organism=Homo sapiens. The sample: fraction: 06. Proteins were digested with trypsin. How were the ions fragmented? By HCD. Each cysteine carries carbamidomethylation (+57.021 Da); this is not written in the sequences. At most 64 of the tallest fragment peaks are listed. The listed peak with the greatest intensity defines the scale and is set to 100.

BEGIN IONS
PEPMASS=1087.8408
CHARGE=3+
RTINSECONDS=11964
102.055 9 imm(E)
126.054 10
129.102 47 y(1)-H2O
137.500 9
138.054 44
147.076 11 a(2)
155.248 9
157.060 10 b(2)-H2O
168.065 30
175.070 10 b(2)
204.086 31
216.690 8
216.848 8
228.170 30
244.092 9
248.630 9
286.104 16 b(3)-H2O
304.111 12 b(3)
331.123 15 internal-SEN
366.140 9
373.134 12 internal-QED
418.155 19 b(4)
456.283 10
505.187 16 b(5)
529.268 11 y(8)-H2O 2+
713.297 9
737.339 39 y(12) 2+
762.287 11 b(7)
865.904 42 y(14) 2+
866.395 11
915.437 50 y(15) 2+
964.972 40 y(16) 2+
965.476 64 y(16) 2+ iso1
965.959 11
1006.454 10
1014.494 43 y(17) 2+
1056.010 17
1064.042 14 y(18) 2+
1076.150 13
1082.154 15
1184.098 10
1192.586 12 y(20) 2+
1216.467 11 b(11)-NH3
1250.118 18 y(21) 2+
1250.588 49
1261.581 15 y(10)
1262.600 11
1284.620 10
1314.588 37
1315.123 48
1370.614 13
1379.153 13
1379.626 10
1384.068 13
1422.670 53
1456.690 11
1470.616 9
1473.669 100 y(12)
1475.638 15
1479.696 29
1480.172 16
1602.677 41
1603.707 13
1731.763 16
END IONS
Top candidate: SSENSQEDQEVVVVKEPDEGELEEEWLK as its M+1 isotope, probability 60%; SSENSQEDQ(deam)EVVVVKEPDEGELEEEWLK, probability 25%
From protein: Rho GTPase-activating protein 18 (ARHGAP18, Q8N392); Organism: Homo sapiens; Observed mass: 3260.501 Da (M+1 peak)